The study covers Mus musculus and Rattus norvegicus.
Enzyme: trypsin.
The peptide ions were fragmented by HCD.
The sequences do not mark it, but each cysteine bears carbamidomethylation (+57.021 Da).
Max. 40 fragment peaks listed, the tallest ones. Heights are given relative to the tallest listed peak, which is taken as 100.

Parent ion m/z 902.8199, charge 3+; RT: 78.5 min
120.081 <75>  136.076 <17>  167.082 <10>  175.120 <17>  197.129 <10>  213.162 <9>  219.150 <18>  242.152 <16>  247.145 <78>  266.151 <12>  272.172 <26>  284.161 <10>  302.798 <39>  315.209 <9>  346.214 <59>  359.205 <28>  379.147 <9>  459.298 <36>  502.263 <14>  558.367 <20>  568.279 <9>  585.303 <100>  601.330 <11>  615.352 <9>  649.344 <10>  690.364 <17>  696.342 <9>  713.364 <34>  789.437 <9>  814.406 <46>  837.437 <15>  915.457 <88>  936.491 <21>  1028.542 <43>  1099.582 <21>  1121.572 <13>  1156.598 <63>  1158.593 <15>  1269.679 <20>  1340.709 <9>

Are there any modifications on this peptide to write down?
No, none.

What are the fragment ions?
120.081 = imm. F, 175.120 = y(1), 213.162 = int. VL, 219.150 = a(2), 242.152 = int. AIG, 247.145 = b(2), 266.151 = int. PSV-H2O, 272.172 = y(2), 284.161 = int. PSV, 346.214 = b(3), 359.205 = y(3), 379.147 = int. CAF, 459.298 = b(4), 558.367 = b(5), 568.279 = y(5)-NH3, 585.303 = y(5), 615.352 = int. PSVFAI, 696.342 = y(6)-NH3, 713.364 = y(6), 789.437 = b(7), 814.406 = y(7), 915.457 = y(8), 1028.542 = y(9), 1099.582 = y(10), 1156.598 = y(11), 1269.679 = y(12), 1340.709 = y(13)

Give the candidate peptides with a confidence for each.
VFVLVCAFPSVFAIGALTTQPESPR - confident

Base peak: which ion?
Ion y(5) is the peak at m/z 585.303: the last 5 residues (PESPR), charge 1+.

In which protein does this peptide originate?
Synaptic vesicle glycoprotein 2A (Sv2a, Q9JIS5, Mus musculus), residues 335 to 359 (shared; other genes: 1).

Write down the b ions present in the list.
b2, b3, b4, b5 and b7.

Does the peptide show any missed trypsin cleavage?
Missed sites: 0.